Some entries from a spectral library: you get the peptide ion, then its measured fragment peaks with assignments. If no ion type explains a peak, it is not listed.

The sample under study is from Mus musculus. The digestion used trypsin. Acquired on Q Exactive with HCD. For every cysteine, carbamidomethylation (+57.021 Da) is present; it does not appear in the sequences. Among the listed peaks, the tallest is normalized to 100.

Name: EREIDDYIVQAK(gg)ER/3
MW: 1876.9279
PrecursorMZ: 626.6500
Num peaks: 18
136.076 45 immonium Y
175.119 14 y1+
185.165 25 int. IV-CO
213.160 6 int. IV
228.134 14 int. VQ
304.162 5 y2+
364.193 7 y5-H2O++
546.300 18 y3+
617.337 53 y4+
643.302 6 b5+
728.367 17 y5-NH3+
745.395 73 y5+
758.335 55 b6+
844.463 65 y6+
921.395 100 b7+
1006.480 14 a8+
1034.479 42 b8+
1133.555 5 b9+
Chance of being right: 99%

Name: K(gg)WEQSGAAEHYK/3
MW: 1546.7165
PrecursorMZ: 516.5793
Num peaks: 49
110.071 35 immonium H
115.087 4 int. AA-CO
129.066 20 int. GA
129.102 24 y1-H2O+
130.086 8 y1-NH3+
136.075 8 immonium Y
143.081 5 int. AA
145.061 6 int. SG
147.112 17 y1+
159.091 12 immonium W
216.098 5 int. QS
240.098 18 int. EQ-H2O
249.097 6 int. EH-H2O
258.108 7 int. EQ
267.109 14 int. EH
279.636 5 b3++
301.129 24 int. HY
310.176 49 y2+
324.161 28 y5++
338.145 26 int. AEH
359.679 23 y6++
378.178 14 b5-H2O++
388.189 31 y7++
401.229 13 a2+
406.688 6 b6-H2O++
407.184 4 b6-NH3++
409.183 4 int. AAEH
429.220 38 b2+
430.170 5 int. EHY
431.706 20 y8++
447.233 47 y3+
486.730 4 b8++
487.224 15 y9-NH3++
501.210 6 int. AEHY
542.739 8 b9-NH3++
551.252 14 b9++
558.266 56 b3+
576.279 50 y4+
630.286 5 y5-NH3+
647.315 100 y5+
686.325 20 b4+
718.353 63 y6+
773.360 8 b5+
775.373 92 y7+
813.353 7 b6-NH3+
830.372 23 b6+
844.394 6 y8-H2O+
862.405 60 y8+
973.432 7 y9-NH3+
Chance of being right: 99%

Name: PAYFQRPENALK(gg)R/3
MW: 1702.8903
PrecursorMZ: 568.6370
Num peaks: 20
120.081 8 immonium F
136.075 15 immonium Y
141.102 35 a2+
169.097 30 b2+
175.119 9 y1+
332.160 8 b3+
382.196 2 b6++
400.231 1 y2-NH3+
417.256 7 y2+
530.341 5 y3+
549.314 2 y8++
613.347 10 y9++
678.362 4 y10-NH3++
686.876 34 y10++
715.422 4 y5+
759.891 5 y11-NH3++
768.406 100 y11++
795.413 7 y12-NH3++
803.926 90 y12++
941.518 9 y7+
Chance of being right: 99%

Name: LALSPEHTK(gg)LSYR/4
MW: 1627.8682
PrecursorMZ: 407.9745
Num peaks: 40
136.076 7 immonium Y
157.098 7 int. SP-CO
157.134 100 a2+
173.128 24 int. LS-CO
175.119 13 y1+
185.093 4 int. SP
185.128 46 b2+
199.108 5 int. PE-CO
201.123 16 int. LS
221.102 2 int. HT-H2O
227.103 4 int. PE
239.114 2 int. HT
249.098 3 int. EH-H2O
267.108 4 int. EH
272.163 5 int. ALS
296.125 5 int. SPE-H2O
314.134 2 int. SPE
338.182 10 y2+
364.162 5 int. PEH
415.551 11 y9+++
425.214 31 y3+
444.561 1 y10+++
451.193 3 int. SPEH
465.210 2 int. PEHT
500.770 13 y7-H2O++
509.775 28 y7++
538.298 19 y4+
565.291 9 y8-H2O++
574.294 5 y8++
613.818 12 y9-H2O++
622.823 45 y9++
657.333 10 y10-H2O++
666.337 39 y10++
707.343 4 int. PEHTK(gg)
780.435 11 y5+
820.435 1 int. PEHTK(gg)L
863.476 1 y6-H2O+
881.483 18 y6+
1018.544 10 y7+
1147.586 3 y8+
Chance of being right: 99%

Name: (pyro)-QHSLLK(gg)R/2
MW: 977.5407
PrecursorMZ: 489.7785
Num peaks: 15
84.045 25 a1+
86.097 100 immonium L/I
101.071 10 immonium Q
110.071 55 immonium H
112.087 7 immonium R-NH3
158.092 8 y1-NH3+
175.119 62 y1+
221.103 43 a2+
249.098 60 b2+
336.130 38 b3+
417.256 29 y2+
449.214 10 b4+
530.342 39 y3+
643.423 26 y4+
730.455 70 y5+
Chance of being right: 99%

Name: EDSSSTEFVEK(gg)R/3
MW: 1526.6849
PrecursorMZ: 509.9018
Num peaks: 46
120.081 77 immonium F
147.076 13 int. SS-CO
157.061 13 int. SS-H2O
161.092 6 int. ST-CO
171.076 16 int. ST-H2O
175.071 10 int. SS
175.119 20 y1+
189.087 6 int. ST
203.066 4 int. DS
203.102 9 int. TE-CO
213.086 5 int. TE-H2O
217.081 8 a2+
219.149 14 int. FV-CO
227.066 25 b2-H2O+
231.096 15 int. TE
245.077 7 b2+
247.146 5 int. FV
249.123 4 int. EF-CO
264.647 3 y3-H2O++
277.118 3 int. EF
300.118 11 int. STE-H2O
314.098 13 b3-H2O+
318.128 5 int. STE
323.187 9 y4++
378.166 4 int. TEF
396.721 9 y5++
400.229 3 y2-NH3+
401.129 9 b4-H2O+
405.159 1 int. SSTE
417.256 39 y2+
452.236 5 y6-H2O++
465.198 3 int. STEF
488.161 3 b5-H2O+
502.759 2 y7-H2O++
511.768 4 y7++
528.292 6 y3-H2O+
546.299 100 y3+
555.283 4 y8++
589.208 3 b6-H2O+
645.367 69 y4+
718.252 5 b7-H2O+
736.260 3 b7+
792.435 70 y5+
921.477 19 y6+
1022.525 6 y7+
1109.550 3 y8+
Chance of being right: 99%